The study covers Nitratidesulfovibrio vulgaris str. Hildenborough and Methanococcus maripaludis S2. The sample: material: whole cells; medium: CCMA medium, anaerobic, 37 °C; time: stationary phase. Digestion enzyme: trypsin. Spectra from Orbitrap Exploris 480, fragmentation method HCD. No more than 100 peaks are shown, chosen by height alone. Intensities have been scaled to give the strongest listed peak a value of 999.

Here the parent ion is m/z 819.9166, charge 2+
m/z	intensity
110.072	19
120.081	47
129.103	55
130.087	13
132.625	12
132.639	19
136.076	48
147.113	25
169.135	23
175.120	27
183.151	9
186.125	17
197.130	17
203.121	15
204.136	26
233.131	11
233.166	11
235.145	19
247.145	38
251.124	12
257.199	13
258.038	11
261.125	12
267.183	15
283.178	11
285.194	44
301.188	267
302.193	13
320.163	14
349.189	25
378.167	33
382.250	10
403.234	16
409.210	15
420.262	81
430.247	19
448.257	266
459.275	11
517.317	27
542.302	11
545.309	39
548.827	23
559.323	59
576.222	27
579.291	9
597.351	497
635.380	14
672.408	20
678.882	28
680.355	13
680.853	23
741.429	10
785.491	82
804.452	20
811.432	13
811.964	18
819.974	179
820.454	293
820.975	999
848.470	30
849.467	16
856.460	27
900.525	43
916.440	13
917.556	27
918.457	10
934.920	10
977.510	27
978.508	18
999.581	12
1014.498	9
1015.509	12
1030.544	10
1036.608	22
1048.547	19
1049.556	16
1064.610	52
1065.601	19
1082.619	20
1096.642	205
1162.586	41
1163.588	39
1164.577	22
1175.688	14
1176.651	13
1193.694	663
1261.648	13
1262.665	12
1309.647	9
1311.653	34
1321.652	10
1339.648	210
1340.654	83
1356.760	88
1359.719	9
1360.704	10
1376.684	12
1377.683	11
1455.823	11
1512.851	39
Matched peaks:
mz,ion
175.120,y1+
848.470,y7+
977.510,y8+
1048.547,y9+
1162.586,y10+
1261.648,y11+
1376.684,y12+
378.167,b3+
1030.544,y9-H2O+
235.145,a2+
120.081,imm F
136.076,imm Y
849.467,y7+ isotope
978.508,y8+ isotope
1049.556,y9+ isotope
1163.588,y10+ isotope
1377.683,y12+ isotope
Candidates:
#1 VYDVNAEGEFVLQR (prob. 0.90)
PTMs: none | Chemical formula: C73H111N19O24 | Matched intensity: 7% | Cleavages seen: 7 of 13 | Protein match: Amino acid ABC transporter, periplasmic-binding protein (DVU_0712, Q72E67) | Protein positions: 363-376 | Protein's organism: Nitratidesulfovibrio vulgaris | Measured neutral mass: 1637.819 Da | Residues the ladder does not order: V1-Y2, G8-Q13